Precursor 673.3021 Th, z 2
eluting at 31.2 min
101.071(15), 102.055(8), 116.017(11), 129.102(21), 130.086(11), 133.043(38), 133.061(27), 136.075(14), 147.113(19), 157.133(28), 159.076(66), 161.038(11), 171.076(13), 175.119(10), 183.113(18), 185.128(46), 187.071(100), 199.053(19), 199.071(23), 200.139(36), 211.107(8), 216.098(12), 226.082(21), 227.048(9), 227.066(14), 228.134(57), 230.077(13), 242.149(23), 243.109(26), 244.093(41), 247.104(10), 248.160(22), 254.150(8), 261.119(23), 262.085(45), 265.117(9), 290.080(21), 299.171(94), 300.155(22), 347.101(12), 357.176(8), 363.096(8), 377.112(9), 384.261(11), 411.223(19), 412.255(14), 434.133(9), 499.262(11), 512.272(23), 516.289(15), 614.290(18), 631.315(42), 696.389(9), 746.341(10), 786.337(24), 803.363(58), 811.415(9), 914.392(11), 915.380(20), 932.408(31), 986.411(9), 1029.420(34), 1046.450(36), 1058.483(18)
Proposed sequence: DALNEGDDRINN (99%)
Mods: none
Elemental formula: C52H84N18O24
Monoisotopic mass: 1344.5906 Da
Intensity explained: 45%
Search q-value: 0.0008
Protein: Photosystem II extrinsic protein U (psbU, Q31M07)
Position in protein: 121-132
Neutral mass: 1344.590 Da
Termini: one end was not made by the enzyme
Order taken from the database: D1-A2
Matched peaks:
101.071(15) none, 102.055(8) immonium E, 116.017(11) none, 129.102(21) none, 130.086(11) none, 133.043(38) none, 133.061(27) y1, 136.075(14) none, 147.113(19) none, 157.133(28) none, 159.076(66) a2, 161.038(11) none, 171.076(13) none, 175.119(10) none, 183.113(18) none, 185.128(46) none, 187.071(100) b2, 199.053(19) none, 199.071(23) none, 200.139(36) none, 211.107(8) none, 216.098(12) none, 226.082(21) none, 227.048(9) none, 227.066(14) none, 228.134(57) none, 230.077(13) y2-17, 242.149(23) none, 243.109(26) none, 244.093(41) none, 247.104(10) y2, 248.160(22) none, 254.150(8) none, 261.119(23) none, 262.085(45) none, 265.117(9) none, 290.080(21) none, 299.171(94) internal ALN, 300.155(22) b3, 347.101(12) none, 357.176(8) internal LNE, 363.096(8) none, 377.112(9) none, 384.261(11) none, 411.223(19) none, 412.255(14) none, 434.133(9) none, 499.262(11) y4-17, 512.272(23) none, 516.289(15) y4, 614.290(18) y5-17, 631.315(42) y5, 696.389(9) none, 746.341(10) y6, 786.337(24) y7-17, 803.363(58) y7, 811.415(9) none, 914.392(11) y8-18, 915.380(20) y8-17, 932.408(31) y8, 986.411(9) b9, 1029.420(34) y9-17, 1046.450(36) y9, 1058.483(18) none

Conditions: The origin of the sample is Synechococcus elongatus PCC 7942 = FACHB-805. Conditions of this sample: strain: PCC 7942; material: isolated thylakoid membranes; genotype: wild type; medium: BG11; treatment: growth light (40 µmol photons m-2 s-1); time: 14 days. The proteins were cleaved with trypsin. The experiment used Q Exactive as its mass spectrometer.